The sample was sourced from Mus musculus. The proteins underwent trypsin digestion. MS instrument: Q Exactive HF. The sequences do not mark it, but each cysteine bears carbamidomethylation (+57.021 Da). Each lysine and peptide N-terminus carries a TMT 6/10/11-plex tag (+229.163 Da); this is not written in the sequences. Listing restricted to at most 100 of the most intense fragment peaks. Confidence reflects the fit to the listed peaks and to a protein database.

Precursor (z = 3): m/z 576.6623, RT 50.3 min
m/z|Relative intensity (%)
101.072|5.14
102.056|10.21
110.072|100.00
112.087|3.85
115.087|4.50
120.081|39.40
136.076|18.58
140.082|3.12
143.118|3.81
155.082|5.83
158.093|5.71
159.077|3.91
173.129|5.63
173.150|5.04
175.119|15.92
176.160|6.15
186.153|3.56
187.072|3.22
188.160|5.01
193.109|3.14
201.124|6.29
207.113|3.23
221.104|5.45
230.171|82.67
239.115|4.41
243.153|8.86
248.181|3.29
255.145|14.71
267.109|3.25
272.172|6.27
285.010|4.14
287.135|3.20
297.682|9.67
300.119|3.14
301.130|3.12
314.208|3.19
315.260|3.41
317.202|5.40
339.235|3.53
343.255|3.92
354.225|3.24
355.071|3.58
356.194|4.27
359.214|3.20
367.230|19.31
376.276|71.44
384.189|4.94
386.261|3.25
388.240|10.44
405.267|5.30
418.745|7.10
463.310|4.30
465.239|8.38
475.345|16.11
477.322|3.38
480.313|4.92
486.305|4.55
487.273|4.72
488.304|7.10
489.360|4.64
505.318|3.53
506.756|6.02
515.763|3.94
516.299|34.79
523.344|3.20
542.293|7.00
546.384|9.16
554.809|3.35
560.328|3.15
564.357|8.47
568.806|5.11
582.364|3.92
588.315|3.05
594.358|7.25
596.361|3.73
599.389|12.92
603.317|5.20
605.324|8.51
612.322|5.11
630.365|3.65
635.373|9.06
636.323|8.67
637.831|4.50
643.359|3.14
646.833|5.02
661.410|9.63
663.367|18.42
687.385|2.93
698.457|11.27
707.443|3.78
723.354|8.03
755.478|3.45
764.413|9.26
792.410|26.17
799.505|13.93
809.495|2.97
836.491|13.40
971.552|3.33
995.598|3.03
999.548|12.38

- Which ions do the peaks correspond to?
  101.072	imm Q
102.056	imm E
110.072	imm H
112.087	imm R-NH3
120.081	imm F
158.093	y1-NH3
175.119	y1
230.171	tag ion
255.145	y2-NH3
272.172	y2
314.208	int(TVL)
317.202	b1
356.194	y3-NH3
388.240	b2
465.239	b6(2+)
486.305	y4
488.304	a3
506.756	b7-H2O(2+)
515.763	b7(2+)
516.299	b3
582.364	y5-NH3
599.389	y5
635.373	a4
663.367	b4
698.457	y6
764.413	a5
792.410	b5
799.505	y7

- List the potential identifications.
  SAQFEHTVLITPR
Confidence: firm, 99%

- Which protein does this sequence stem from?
  Methionine aminopeptidase 1D, mitochondrial (Metap1d, Q9CPW9), residues 311 to 323.

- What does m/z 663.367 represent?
  At m/z 663.367 the ion is b4, which denotes the first 4 residues (SAQF), charge 1+.

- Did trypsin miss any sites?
  Zero.